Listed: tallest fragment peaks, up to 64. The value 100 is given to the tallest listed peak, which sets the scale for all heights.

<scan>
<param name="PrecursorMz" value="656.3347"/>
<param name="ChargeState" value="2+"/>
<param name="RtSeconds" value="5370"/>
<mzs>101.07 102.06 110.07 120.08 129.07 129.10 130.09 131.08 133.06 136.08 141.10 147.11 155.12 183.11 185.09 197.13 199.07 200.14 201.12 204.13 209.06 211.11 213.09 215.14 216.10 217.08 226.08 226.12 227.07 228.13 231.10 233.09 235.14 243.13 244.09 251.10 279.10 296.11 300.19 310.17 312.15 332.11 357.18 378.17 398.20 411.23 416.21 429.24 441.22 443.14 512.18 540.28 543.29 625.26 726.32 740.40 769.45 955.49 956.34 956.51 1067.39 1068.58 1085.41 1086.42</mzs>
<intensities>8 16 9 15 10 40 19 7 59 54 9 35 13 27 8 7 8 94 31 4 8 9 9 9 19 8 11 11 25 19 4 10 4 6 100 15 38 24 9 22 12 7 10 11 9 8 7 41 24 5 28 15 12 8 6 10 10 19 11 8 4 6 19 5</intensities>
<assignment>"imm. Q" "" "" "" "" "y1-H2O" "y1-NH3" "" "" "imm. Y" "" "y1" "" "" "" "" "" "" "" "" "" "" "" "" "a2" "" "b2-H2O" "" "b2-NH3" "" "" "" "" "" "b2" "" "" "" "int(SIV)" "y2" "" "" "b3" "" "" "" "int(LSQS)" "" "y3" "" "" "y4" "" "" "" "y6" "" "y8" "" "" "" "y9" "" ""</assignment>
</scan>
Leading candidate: DQLSQSIVMYK
Estimated probability: 0.99
Precursor error: +0.6 ppm
Cleavages seen: 7 of 10
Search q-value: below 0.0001
Protein: Structural maintenance of chromosomes flexible hinge domain-containing protein 1 (SMCHD1, A6NHR9)
Protein positions: 1631-1641

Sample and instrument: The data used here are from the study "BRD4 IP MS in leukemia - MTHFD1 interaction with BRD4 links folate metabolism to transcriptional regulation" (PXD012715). Species of origin: Homo sapiens. Experimental condition: material: nuclear extract of leukemia cells; extract: BRD4 immunopurification, on-bead digest. Protein cleavage by trypsin. Instrument = Q Exactive; fragmentation = HCD.